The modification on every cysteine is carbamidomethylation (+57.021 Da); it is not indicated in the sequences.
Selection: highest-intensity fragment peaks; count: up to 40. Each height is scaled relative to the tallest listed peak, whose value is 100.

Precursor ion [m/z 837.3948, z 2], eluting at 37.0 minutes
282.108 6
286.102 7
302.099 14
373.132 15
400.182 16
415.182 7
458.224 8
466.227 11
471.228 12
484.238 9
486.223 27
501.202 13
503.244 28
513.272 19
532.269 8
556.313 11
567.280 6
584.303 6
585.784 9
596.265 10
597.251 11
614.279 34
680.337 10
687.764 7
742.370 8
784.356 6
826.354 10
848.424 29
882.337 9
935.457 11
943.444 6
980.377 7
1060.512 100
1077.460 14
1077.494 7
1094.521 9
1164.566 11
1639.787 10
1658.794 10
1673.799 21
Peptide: LDADAQPDPAFEAWK
How sure: probable, 90%
Modifications: none
Formula: C76H108N18O25
Precursor error: +1.0 ppm
Taxon: Caulobacter vibrioides
Residues the ladder does not order: L1-D4, P7-D8, P9-A10, F11-K15
Explained peaks:
1060.512: y(9)
614.279: b(6)
848.424: y(7)
486.223: b(5)
302.099: internal DAD
597.251: b(6)-NH3
596.265: b(6)-H2O
826.354: b(8)
680.337: y(5)
585.784: y(10)-H2O^2+
458.224: a(5)
415.182: b(4)

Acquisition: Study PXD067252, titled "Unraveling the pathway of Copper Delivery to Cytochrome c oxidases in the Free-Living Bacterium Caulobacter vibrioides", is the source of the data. Sample from Caulobacter vibrioides NA1000. Conditions of this sample: strain: NA1000; material: whole cells. The proteins underwent trypsin digestion. MS/MS acquired on timsTOF Pro.